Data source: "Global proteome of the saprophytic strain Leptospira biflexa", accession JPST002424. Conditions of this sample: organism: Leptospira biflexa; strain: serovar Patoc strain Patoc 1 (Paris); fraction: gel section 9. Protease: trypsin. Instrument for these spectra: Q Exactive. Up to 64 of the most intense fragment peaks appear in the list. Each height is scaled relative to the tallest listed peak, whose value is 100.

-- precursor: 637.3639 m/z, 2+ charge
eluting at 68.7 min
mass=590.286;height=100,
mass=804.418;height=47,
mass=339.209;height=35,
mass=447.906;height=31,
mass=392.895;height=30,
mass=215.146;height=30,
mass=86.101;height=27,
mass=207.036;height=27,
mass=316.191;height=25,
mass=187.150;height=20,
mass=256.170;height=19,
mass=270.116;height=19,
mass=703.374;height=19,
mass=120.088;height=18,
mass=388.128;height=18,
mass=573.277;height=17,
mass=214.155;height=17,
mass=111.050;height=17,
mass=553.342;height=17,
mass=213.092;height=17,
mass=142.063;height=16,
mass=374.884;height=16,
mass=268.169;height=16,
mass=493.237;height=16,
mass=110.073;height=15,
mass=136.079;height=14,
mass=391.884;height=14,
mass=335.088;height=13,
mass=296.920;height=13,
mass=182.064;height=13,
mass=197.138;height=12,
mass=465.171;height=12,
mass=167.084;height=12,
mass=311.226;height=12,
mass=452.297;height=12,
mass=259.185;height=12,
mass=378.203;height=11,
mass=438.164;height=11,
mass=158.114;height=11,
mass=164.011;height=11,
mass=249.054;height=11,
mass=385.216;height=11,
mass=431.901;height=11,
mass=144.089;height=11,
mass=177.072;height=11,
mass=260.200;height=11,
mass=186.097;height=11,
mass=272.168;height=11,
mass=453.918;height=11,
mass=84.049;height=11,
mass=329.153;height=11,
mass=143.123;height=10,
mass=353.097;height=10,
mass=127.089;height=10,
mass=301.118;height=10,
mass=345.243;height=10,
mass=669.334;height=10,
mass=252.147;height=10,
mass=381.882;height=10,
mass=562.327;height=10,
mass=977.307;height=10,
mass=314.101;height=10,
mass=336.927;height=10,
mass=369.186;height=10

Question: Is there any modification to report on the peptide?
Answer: The answer is no.

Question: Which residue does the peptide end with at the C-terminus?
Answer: K (lysine).

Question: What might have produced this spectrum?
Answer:
#1 AALTITLPDGSSK	99%

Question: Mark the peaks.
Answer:
b3 256.170
int. PDG 270.116
int. TIT 316.191
b4-H2O 339.209
y4 378.203
b5-H2O 452.297
y5 493.237
b6-H2O 553.342
y6 590.286
y7 703.374
y8 804.418

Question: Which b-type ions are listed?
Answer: b3.

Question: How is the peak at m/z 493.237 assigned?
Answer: m/z 493.237 is labelled y5, which refers to the last 5 residues (DGSSK), charge 1+.

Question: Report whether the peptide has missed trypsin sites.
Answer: Missed cleavages: none.

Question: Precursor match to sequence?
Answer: The theoretical value, m/z 637.3535, yields a relative error of +16.3 ppm.